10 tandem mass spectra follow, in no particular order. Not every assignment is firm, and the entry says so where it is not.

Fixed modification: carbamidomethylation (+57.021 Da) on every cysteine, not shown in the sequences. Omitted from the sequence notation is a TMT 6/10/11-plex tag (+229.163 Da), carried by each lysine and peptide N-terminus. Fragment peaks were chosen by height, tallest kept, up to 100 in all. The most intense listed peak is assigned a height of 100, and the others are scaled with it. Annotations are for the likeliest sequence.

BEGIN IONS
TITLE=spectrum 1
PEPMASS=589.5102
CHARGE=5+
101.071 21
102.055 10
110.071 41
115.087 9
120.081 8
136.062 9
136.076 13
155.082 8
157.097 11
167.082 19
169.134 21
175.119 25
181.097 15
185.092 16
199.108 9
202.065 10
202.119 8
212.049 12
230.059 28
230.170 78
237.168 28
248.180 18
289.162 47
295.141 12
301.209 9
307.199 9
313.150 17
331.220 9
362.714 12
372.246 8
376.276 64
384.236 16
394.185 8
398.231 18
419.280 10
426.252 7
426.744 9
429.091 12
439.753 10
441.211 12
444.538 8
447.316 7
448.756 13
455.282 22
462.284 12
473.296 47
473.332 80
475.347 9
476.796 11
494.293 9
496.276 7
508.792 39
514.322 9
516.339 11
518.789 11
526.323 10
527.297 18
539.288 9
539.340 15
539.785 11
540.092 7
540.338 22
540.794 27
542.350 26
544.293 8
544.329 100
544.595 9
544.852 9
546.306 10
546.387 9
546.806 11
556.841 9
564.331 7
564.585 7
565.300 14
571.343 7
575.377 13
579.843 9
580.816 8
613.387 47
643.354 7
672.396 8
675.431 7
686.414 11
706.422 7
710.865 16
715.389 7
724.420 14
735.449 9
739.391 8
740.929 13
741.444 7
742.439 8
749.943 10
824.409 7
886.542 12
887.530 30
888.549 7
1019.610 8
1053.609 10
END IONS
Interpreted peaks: y(1) 376.276 | y(2) 473.332 | y(2) 2+ 237.168 | y(19) 3+ 824.409 | b(1) 301.209 | b(2) 372.246 | b(3) 473.296 | b(4) 544.329 | y(3)-H3PO4 542.350 | y(4)-H3PO4 613.387 | y(4)-H3PO4 2+ 307.199 | y(5)-H3PO4 741.444 | y(8)-H3PO4 1053.609 | y(8)-H3PO4 2+ 527.297 | b(3)-H2O 455.282 | b(4)-H2O 526.323 | b(6)-H3PO4 724.420 | b(11)-H3PO4 2+ 706.422 | b(12)-H3PO4 2+ 749.943 | a(4) 516.339 | PSQ-H2O internal 295.141 | PSQ internal 313.150 | PSQQ internal 441.211 | Q immonium 101.071 | whole tag 230.170
Peptide: AATAPT[Phospho]ATASKSPVPSQQAS[Phospho]PK
Chance of being right: 70%
Alternatives: AATAPTAT[Phospho]ASKSPVPSQQAS[Phospho]PK (20%)
Species: Rattus norvegicus

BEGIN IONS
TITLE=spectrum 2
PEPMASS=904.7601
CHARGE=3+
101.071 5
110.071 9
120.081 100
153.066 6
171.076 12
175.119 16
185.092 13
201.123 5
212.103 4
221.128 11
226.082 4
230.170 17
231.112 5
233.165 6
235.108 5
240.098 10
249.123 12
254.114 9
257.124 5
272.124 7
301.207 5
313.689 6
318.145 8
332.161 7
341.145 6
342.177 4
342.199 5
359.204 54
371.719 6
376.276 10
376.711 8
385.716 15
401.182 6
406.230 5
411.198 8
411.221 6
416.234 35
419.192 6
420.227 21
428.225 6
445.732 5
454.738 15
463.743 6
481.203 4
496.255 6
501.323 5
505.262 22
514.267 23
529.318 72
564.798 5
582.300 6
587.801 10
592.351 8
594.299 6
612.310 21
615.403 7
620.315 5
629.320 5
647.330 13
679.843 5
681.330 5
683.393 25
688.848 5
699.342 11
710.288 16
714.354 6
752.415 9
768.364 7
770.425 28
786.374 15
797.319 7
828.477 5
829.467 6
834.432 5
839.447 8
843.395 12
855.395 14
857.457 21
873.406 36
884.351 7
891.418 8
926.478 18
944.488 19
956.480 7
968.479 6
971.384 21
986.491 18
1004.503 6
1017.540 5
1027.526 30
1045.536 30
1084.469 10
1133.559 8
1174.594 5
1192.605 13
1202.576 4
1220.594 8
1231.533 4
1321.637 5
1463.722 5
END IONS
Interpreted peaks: y(1) 175.119 | y(3) 359.204 | y(6) 710.288 | y(7) 797.319 | y(8) 884.351 | y(9) 971.384 | y(10) 1084.469 | y(11) 1231.533 | b(1) 301.207 | b(2) 416.234 | b(3) 529.318 | b(5) 683.393 | b(6) 770.425 | b(7) 857.457 | b(8) 944.488 | b(9) 1045.536 | b(10) 1192.605 | y(3)-NH3 342.177 | y(4)-H3PO4 428.225 | y(6)-H3PO4 612.310 | y(7)-H3PO4 699.342 | y(8)-H3PO4 786.374 | y(9)-H3PO4 873.406 | y(10)-H3PO4 986.491 | y(11)-H3PO4 1133.559 | y(12)-H3PO4 1220.594 | y(13)-H3PO4 1321.637 | b(6)-H2O 752.415 | b(7)-H2O 839.447 | b(8)-H2O 926.478 | b(9)-H2O 1027.526 | b(10)-H2O 1174.594 | b(13)-H2O 1463.722 | a(3) 501.323 | a(7) 829.467 | a(9) 1017.540 | SP internal 185.092 | IS internal 201.123 | TF-CO internal 221.128 | TF-H2O internal 231.112 | SF internal 235.108 | TF internal 249.123 | SSP-H2O internal 254.114 | SSP internal 272.124 | F immonium 120.081 | whole tag 230.170
Peptide: ADLPGSSSTFTTSFISSSPSS[Phospho]PSR
Chance of being right: 98%
Elemental formula: C110[13C]4H180N28[15N]O45P | Calculated monoisotopic mass: 2711.2530 Da | Error: +2.0 ppm | Species: Rattus norvegicus | Residues the ladder does not order: P4-G5, T11-S13, P19-S21, P22-S23

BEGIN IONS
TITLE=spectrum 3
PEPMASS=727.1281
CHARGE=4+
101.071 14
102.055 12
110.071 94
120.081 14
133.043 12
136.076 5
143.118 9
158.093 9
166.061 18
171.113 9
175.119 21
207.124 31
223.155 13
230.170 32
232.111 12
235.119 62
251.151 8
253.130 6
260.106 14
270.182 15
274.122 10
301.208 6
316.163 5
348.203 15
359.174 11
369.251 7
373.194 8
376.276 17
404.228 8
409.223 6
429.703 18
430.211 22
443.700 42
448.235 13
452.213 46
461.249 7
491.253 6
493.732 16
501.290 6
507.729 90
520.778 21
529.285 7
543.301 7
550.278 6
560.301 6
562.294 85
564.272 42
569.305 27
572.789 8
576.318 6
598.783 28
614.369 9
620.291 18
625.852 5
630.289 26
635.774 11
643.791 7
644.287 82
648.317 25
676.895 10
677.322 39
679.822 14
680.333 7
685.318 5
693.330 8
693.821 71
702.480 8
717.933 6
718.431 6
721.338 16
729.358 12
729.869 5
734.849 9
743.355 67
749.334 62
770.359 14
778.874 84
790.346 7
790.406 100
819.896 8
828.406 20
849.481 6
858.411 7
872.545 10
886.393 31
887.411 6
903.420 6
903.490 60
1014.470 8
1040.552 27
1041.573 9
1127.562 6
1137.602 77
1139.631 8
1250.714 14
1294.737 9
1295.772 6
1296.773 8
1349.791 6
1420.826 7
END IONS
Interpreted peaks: y(1) 175.119 | y(4) 404.228 | y(5) 461.249 | y(6) 562.294 | y(7) 677.322 | y(8) 790.406 | y(9) 903.490 | y(10) 1040.552 | y(10) 2+ 520.778 | y(11) 1137.602 | y(11) 2+ 569.305 | y(12) 2+ 625.852 | b(2) 491.253 | b(3) 620.291 | b(4) 749.334 | b(5) 886.393 | b(5) 2+ 443.700 | b(6) 2+ 507.729 | b(7) 2+ 564.272 | b(8) 2+ 644.287 | b(9) 2+ 693.821 | b(10) 2+ 743.355 | b(11) 2+ 778.874 | b(12) 2+ 828.406 | y(1)-NH3 158.093 | y(3)-NH3 316.163 | y(11)-H2O 2+ 560.301 | b(8)-NH3 2+ 635.774 | b(10)-NH3 2+ 734.849 | b(11)-NH3 2+ 770.359 | b(12)-NH3 2+ 819.896 | a(4) 721.338 | VA-CO internal 143.118 | VA internal 171.113 | PH-CO internal 207.124 | HI-CO internal 223.155 | CV-CO internal 232.111 | PH internal 235.119 | HI internal 251.151 | CV internal 260.106 | VVA internal 270.182 | LC internal 274.122 | LPH internal 348.203 | CVV internal 359.174 | VVAV internal 369.251 | LCV internal 373.194 | CVVA internal 430.211 | PHILD internal 576.318 | Q immonium 101.071 | E immonium 102.055 | H immonium 110.071 | C(cam) immonium 133.043 | whole tag 230.170
Peptide: TCEEHQLCVVAVLPHILDTGATGR
Chance of being right: 99%
Elemental formula: C121[13C]4H206N35[15N]O39S2 | Calculated monoisotopic mass: 2904.4789 Da | Error: +1.5 ppm | Species: Rattus norvegicus | Residues the ladder does not order: T1-C2, A21-G23

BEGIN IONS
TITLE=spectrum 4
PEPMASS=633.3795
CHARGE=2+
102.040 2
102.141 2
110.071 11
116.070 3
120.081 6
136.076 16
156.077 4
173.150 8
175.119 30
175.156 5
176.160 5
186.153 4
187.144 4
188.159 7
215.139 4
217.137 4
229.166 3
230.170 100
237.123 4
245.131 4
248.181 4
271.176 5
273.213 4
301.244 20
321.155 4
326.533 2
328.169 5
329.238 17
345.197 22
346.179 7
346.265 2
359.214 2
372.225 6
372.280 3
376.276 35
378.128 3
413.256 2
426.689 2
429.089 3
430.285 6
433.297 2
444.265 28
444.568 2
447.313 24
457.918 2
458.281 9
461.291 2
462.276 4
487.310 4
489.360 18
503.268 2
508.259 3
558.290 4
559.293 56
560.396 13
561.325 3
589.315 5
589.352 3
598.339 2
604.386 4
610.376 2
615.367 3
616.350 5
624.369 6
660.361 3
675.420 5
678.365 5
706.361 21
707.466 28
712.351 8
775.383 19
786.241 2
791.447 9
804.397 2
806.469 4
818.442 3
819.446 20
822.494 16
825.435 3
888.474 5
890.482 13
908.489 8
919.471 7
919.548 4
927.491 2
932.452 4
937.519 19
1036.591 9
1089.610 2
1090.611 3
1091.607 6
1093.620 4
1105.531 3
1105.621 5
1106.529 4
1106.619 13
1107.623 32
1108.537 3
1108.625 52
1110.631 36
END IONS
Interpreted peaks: y(1) 376.276 | y(2) 447.313 | y(3) 560.396 | y(4) 707.466 | y(5) 822.494 | y(6) 937.519 | b(1) 329.238 | b(2) 444.265 | b(3) 559.293 | b(4) 706.361 | b(5) 819.446 | b(6) 890.482 | y(2)-NH3 430.285 | a(1) 301.244 | a(4) 678.365 | a(5) 791.447 | precursor-H2O 2+ 624.369 | DDF internal 378.128 | F immonium 120.081 | whole tag 230.170
Peptide: VDDFLAK
Chance of being right: 99%
Elemental formula: C53[13C]8H98N10[15N]2O16 | Calculated monoisotopic mass: 1264.7433 Da | Error: +0.9 ppm | Residues the ladder does not order: none

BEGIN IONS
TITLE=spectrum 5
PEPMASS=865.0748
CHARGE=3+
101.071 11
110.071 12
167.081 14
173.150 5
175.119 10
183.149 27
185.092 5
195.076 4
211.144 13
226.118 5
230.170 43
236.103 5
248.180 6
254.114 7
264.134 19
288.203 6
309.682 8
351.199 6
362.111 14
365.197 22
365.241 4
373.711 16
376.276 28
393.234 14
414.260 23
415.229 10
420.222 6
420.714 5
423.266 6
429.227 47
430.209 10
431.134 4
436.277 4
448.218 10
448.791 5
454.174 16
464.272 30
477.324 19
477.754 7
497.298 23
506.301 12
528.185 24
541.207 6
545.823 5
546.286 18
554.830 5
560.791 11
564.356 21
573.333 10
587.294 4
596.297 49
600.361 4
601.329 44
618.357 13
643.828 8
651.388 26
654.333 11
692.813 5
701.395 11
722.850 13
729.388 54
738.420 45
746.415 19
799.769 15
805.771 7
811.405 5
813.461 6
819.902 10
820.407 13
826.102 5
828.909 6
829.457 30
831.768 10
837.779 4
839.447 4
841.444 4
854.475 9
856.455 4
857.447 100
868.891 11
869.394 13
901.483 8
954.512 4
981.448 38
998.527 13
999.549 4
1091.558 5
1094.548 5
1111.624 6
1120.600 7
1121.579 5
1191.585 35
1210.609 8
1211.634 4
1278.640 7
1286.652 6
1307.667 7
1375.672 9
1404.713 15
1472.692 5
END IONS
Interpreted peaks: y(1) 376.276 | y(2) 477.324 | y(3) 564.356 | y(4) 651.388 | y(5) 738.420 | y(6) 981.448 | y(8) 1191.585 | y(8) 2+ 596.297 | y(10) 1375.672 | y(13) 2+ 868.891 | b(1) 393.234 | b(2) 464.272 | b(3) 601.329 | b(4) 729.388 | b(4) 2+ 365.197 | b(5) 857.447 | b(5) 2+ 429.227 | b(6) 2+ 477.754 | y(8)-H2O 2+ 587.294 | y(11)-H3PO4 2+ 722.850 | y(13)-H3PO4 2+ 819.902 | b(5)-H2O 2+ 420.222 | b(5)-NH3 2+ 420.714 | b(8)-H3PO4 2+ 560.791 | b(10)-H2O 2+ 692.813 | a(1) 365.241 | a(2) 436.277 | a(3) 573.333 | a(4) 701.395 | a(5) 829.457 | PS-H2O internal 167.081 | PI-CO internal 183.149 | PS internal 185.092 | PI internal 211.144 | QP internal 226.118 | PPS[Phospho] internal 362.111 | PIY[Phospho] internal 454.174 | SPIY[Phospho] internal 541.207 | Q immonium 101.071 | H immonium 110.071 | whole tag 230.170 | y(13)-H3PO4 2+ M+1 820.407 | y(13) 2+ M+1 869.394
Peptide: YAHQQPPS[Phospho]PSPIY[Phospho]SSSTK
Chance of being right: 95%
Elemental formula: C104[13C]8H173N25[15N]2O39P2 | Calculated monoisotopic mass: 2592.2068 Da | Error: -1.6 ppm | Species: Rattus norvegicus | Residues the ladder does not order: P7-S8, P9-S10, P11-I12

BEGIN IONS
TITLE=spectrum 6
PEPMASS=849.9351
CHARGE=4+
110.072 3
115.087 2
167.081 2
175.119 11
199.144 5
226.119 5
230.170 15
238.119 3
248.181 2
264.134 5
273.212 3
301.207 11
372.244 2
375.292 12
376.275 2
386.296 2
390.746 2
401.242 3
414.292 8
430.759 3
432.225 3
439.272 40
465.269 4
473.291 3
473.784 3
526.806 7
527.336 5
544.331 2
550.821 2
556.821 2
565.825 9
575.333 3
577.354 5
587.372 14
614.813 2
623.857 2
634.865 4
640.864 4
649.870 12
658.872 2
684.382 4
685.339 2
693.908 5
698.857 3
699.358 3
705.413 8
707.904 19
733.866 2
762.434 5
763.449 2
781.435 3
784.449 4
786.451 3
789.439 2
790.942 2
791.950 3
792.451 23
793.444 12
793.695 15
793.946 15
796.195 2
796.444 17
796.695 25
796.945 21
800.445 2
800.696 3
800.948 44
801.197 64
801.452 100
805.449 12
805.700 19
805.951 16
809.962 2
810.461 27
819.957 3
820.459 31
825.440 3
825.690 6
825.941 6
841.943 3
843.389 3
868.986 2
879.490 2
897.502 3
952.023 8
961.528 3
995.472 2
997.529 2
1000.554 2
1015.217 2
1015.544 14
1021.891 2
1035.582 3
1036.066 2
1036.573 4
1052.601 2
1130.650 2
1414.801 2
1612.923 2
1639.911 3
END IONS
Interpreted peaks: y(1) 175.119 | y(7) 2+ 390.746 | y(8) 2+ 439.272 | y(11) 2+ 614.813 | y(13) 2+ 698.857 | b(1) 301.207 | b(2) 372.244 | b(3) 473.291 | b(4) 544.331 | b(6) 2+ 401.242 | b(9) 1052.601 | b(9) 2+ 526.806 | b(10) 2+ 575.333 | b(11) 2+ 623.857 | b(13) 1414.801 | b(13) 2+ 707.904 | b(15) 1639.911 | b(15) 2+ 820.459 | b(16) 2+ 868.986 | y(8)-NH3 2+ 430.759 | y(9)-H3PO4 2+ 473.784 | y(11)-H3PO4 1130.650 | y(11)-H3PO4 2+ 565.825 | y(13)-H3PO4 2+ 649.870 | b(6)-NH3 784.449 | b(9)-NH3 1035.582 | b(18)-H3PO4 2+ 952.023 | b(19)-H3PO4 2+ 1000.554 | b(20)-H3PO4 2+ 1036.066 | a(1) 273.212 | precursor-H3PO4 4+ 825.440 | whole tag 230.170 | y(13) 2+ M+1 699.358 | precursor-H3PO4 4+ M+1 825.690 | precursor-H3PO4 4+ M+2 825.941 | b(20)-H3PO4 2+ M+1 1036.573
Peptide: AATATRPPGPPPAPQPPS[Phospho]PAPSS[Phospho]PPRPALAR
Chance of being right: 95%
Elemental formula: C142[13C]4H237N42[15N]O46P2 | Calculated monoisotopic mass: 3395.7108 Da | Error: +0.2 ppm | Residues the ladder does not order: T5-R6, P7-G9, P12-A13, P14-Q15, P17-S18, P19-A20, P21-S23, P25-A30

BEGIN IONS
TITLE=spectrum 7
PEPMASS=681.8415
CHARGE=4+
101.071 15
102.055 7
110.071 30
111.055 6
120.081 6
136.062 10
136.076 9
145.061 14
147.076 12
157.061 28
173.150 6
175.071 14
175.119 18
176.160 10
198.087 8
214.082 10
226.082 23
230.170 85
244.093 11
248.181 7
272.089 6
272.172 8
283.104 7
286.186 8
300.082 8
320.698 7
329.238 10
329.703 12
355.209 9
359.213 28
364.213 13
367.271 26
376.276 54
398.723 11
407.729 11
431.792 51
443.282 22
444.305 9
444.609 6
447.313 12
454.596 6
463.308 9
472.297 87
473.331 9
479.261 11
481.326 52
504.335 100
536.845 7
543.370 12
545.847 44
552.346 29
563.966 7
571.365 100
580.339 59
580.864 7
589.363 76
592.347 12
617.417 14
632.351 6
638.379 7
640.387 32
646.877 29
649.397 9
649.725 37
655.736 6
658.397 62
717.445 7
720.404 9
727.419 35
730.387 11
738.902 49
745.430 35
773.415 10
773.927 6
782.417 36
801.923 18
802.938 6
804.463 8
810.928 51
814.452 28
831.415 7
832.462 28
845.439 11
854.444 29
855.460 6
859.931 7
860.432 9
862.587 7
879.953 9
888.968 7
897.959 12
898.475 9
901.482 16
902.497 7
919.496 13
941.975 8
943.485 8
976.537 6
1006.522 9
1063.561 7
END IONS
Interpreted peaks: y(1) 376.276 | y(2) 2+ 367.271 | y(3) 2+ 431.792 | y(4) 2+ 481.326 | y(5) 2+ 545.847 | y(6) 2+ 589.363 | y(7) 2+ 646.877 | b(1) 359.213 | b(2) 472.297 | b(3) 571.365 | b(4) 658.397 | b(5) 745.430 | b(6) 832.462 | b(7) 919.496 | b(8) 1006.522 | y(5)-H2O 2+ 536.845 | y(9)-H3PO4 2+ 738.902 | y(10)-H3PO4 2+ 782.417 | y(11)-H3PO4 2+ 810.928 | y(12)-H3PO4 2+ 854.444 | y(13)-H3PO4 2+ 897.959 | b(4)-H2O 640.387 | b(5)-H2O 727.419 | b(6)-H2O 814.452 | b(7)-H2O 901.482 | a(2) 444.305 | a(3) 543.370 | a(6) 804.463 | SG internal 145.061 | SS-CO internal 147.076 | SS-H2O internal 157.061 | SS internal 175.071 | E immonium 102.055 | whole tag 230.170
Peptide: ELVSSSSSGSDS[Phospho]DSEVEKK
Chance of being right: 85%
Alternatives: ELVSSSSSGS[Phospho]DSDSEVEKK (10%)
Elemental formula: C101[13C]12H190N24[15N]3O47P | Calculated monoisotopic mass: 2723.3359 Da | Error: +0.4 ppm | Species: Rattus norvegicus | Residues the ladder does not order: G9-S12

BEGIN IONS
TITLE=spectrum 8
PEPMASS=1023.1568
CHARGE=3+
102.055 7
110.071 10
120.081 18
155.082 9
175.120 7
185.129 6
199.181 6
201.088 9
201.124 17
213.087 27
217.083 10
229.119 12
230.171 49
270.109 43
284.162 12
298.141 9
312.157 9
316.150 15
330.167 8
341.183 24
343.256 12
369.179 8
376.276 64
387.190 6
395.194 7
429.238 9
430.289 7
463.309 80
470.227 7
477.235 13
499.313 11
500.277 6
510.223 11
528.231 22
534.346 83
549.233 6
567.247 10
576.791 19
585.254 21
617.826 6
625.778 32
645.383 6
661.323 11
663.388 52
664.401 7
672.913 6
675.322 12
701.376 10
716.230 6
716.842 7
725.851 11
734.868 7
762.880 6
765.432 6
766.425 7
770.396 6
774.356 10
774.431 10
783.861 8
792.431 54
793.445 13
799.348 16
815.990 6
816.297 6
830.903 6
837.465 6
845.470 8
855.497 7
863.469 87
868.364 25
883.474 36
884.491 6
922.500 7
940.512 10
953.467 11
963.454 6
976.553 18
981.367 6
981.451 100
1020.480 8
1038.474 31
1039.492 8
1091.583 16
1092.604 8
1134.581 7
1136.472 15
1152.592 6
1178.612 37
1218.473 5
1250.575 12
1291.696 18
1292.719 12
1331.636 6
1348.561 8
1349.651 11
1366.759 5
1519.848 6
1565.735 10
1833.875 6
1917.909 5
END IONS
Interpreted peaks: y(1) 376.276 | y(2) 463.309 | y(3) 534.346 | y(4) 663.388 | y(5) 792.431 | y(6) 863.469 | y(7) 976.553 | y(8) 1091.583 | y(9) 1178.612 | y(10) 1291.696 | b(1) 343.256 | b(2) 430.289 | b(5) 799.348 | y(4)-H2O 645.383 | b(3)-H3PO4 499.313 | b(6)-H3PO4 868.364 | b(7)-H3PO4 981.451 | b(8)-H3PO4 1038.474 | GP internal 155.082 | IA internal 185.129 | AE internal 201.088 | VT internal 201.124 | PD internal 213.087 | TD internal 217.083 | DI internal 229.119 | GPD internal 270.109 | DVT-H2O internal 298.141 | PDV internal 312.157 | DVT internal 316.150 | TDI internal 330.167 | GPDV internal 369.179 | SDIA internal 387.190 | VTDI internal 429.238 | PDVTD internal 528.231 | E immonium 102.055 | whole tag 230.171
Peptide: LSS[Phospho]SDS[Phospho]IGPDVTDILSDIAEEASK
Chance of being right: 60%
Alternatives: LSSS[Phospho]DS[Phospho]IGPDVTDILSDIAEEASK (35%)
Species: Rattus norvegicus

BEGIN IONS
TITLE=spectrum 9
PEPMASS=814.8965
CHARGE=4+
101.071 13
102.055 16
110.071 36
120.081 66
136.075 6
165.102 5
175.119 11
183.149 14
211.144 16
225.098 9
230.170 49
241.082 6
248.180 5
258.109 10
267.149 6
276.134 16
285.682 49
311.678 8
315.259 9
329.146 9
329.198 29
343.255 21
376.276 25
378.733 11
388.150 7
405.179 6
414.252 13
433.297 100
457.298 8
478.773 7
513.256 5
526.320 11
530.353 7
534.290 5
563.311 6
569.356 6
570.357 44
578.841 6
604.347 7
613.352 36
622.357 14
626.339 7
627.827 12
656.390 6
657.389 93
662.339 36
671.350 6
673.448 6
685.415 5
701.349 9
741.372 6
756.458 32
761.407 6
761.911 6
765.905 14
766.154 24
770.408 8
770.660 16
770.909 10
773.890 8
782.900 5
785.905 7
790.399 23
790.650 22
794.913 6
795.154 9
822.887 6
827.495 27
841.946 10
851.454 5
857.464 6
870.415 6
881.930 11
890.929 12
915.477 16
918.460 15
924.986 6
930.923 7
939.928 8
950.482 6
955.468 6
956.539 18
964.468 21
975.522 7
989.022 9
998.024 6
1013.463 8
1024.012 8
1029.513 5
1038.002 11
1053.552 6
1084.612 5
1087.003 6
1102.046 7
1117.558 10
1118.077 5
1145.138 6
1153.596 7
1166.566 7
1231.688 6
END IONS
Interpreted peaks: y(1) 376.276 | y(2) 433.297 | y(3) 570.357 | y(3) 2+ 285.682 | y(4) 657.389 | y(4) 2+ 329.198 | y(5) 756.458 | y(5) 2+ 378.733 | y(6) 827.495 | y(6) 2+ 414.252 | y(7) 956.539 | y(7) 2+ 478.773 | y(15) 2+ 918.460 | b(1) 343.255 | b(2) 457.298 | b(6) 2+ 563.311 | b(7) 2+ 627.827 | b(13) 2+ 939.928 | b(14) 2+ 1013.463 | y(8)-NH3 2+ 534.290 | b(3)-H3PO4 526.320 | b(4)-H3PO4 613.352 | b(7)-H3PO4 2+ 578.841 | b(8)-H3PO4 2+ 662.339 | b(11)-H3PO4 2+ 782.900 | b(13)-H3PO4 2+ 890.929 | b(13)-H2O 2+ 930.923 | b(14)-H3PO4 2+ 964.468 | b(15)-H3PO4 2+ 1038.002 | a(1) 315.259 | precursor-H3PO4 4+ 790.399 | SH internal 225.098 | QE internal 258.109 | FQ internal 276.134 | QEA internal 329.146 | FQE internal 405.179 | Q immonium 101.071 | E immonium 102.055 | H immonium 110.071 | F immonium 120.081 | whole tag 230.170 | precursor-H3PO4 4+ M+1 790.650
Peptide: INS[Phospho]SGKES[Phospho]PGSSEFFQEAVSHGK
Chance of being right: 75%
Alternatives: INSS[Phospho]GKES[Phospho]PGSSEFFQEAVSHGK (15%)
Species: Rattus norvegicus

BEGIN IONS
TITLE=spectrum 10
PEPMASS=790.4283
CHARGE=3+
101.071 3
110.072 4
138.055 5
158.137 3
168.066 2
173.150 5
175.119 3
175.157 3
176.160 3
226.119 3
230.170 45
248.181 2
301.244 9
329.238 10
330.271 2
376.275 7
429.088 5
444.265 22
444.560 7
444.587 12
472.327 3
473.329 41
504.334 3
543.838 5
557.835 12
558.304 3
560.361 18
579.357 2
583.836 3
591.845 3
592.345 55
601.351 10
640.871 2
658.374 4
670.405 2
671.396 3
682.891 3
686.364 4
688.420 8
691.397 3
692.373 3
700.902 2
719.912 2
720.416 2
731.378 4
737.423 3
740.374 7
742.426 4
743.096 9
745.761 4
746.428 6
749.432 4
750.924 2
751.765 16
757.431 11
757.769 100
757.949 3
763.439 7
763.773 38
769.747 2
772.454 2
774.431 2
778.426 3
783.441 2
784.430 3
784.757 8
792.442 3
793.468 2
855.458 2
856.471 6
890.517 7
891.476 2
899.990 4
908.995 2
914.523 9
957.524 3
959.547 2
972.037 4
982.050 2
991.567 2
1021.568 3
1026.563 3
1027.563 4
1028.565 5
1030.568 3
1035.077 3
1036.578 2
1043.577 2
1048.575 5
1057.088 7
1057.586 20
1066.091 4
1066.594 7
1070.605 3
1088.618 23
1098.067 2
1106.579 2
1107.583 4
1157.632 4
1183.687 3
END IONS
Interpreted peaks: y(1) 376.275 | y(2) 473.329 | y(3) 560.361 | y(4) 688.420 | y(6) 890.517 | y(7) 991.567 | y(8) 1088.618 | b(1) 329.238 | b(2) 444.265 | b(3) 558.304 | b(4) 686.364 | b(6) 2+ 557.835 | y(4)-H2O 670.405 | y(4)-NH3 671.396 | y(8)-H2O 1070.605 | y(9)-H3PO4 1157.632 | y(10)-H3PO4 2+ 757.949 | y(11)-H3PO4 2+ 793.468 | y(13)-H3PO4 2+ 914.523 | y(14)-H3PO4 2+ 972.037 | b(7)-H3PO4 1183.687 | b(7)-H3PO4 2+ 592.345 | b(8)-H3PO4 2+ 640.871 | b(9)-H3PO4 2+ 691.397 | b(9)-H2O 2+ 731.378 | b(11)-H3PO4 2+ 792.442 | b(12)-H3PO4 2+ 856.471 | b(13)-H3PO4 2+ 899.990 | a(1) 301.244 | a(4) 658.374 | precursor-H3PO4 3+ 757.769 | precursor-H2O 3+ 784.430 | precursor-NH3 3+ 784.757 | Q immonium 101.071 | whole tag 230.170
Peptide: VDNQAKS[Phospho]PTTTQSPK
Chance of being right: 99%
Elemental formula: C90[13C]12H173N23[15N]3O35P | Calculated monoisotopic mass: 2368.2608 Da | Error: +1.0 ppm | Species: Rattus norvegicus | Residues the ladder does not order: A5-K6

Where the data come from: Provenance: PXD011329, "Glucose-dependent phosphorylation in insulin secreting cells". Source species: Rattus norvegicus. Proteins were subjected to digestion with trypsin. MS/MS acquired on LTQ Orbitrap Elite.